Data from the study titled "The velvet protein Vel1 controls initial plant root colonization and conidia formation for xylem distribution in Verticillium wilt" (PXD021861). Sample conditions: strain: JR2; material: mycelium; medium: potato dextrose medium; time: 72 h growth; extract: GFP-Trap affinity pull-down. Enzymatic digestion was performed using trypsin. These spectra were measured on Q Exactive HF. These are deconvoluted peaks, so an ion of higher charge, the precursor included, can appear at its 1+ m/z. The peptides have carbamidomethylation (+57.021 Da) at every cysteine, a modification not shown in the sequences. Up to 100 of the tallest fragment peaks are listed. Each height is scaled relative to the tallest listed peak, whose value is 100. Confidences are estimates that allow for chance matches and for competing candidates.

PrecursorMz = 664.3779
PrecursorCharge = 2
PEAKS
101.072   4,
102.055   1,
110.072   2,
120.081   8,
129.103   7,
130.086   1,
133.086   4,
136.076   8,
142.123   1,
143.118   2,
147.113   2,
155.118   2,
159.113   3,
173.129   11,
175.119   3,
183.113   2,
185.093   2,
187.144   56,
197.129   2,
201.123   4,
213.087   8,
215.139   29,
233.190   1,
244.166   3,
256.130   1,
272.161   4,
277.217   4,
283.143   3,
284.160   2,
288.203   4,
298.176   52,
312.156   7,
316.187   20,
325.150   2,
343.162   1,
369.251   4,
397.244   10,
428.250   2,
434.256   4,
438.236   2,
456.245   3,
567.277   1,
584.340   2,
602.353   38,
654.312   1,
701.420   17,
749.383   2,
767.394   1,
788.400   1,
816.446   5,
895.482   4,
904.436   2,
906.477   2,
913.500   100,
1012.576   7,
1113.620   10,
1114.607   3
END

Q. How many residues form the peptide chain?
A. 13 amino acid residues.

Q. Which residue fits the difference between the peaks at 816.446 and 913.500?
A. Measured gap 97.054 versus residue mass 97.053: a match to proline (P).

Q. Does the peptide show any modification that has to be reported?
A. No reportable modification.

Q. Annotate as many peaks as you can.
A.
y1	147.113
y6	602.353
y7	701.420
y8	816.446
y9	913.500
y10	1012.576
y11	1113.620
b2	215.139
b3	316.187
y1-H2O	129.103
y1-NH3	130.086
y6-H2O	584.340
y9-H2O	895.482
b2-H2O	197.129
b3-H2O	298.176
b4-H2O	397.244
a2	187.144
TV-CO internal	173.129
TV-H2O internal	183.113
PD-CO internal	185.093
TV internal	201.123
PD internal	213.087
PAS internal	256.130
VPD internal	312.156
PASS internal	343.162
PASSL internal	456.245
PDVPAS internal	567.277

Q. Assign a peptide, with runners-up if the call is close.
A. TITVPDVPASSLK
Match confidence: almost certain

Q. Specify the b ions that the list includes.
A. b2 and b3.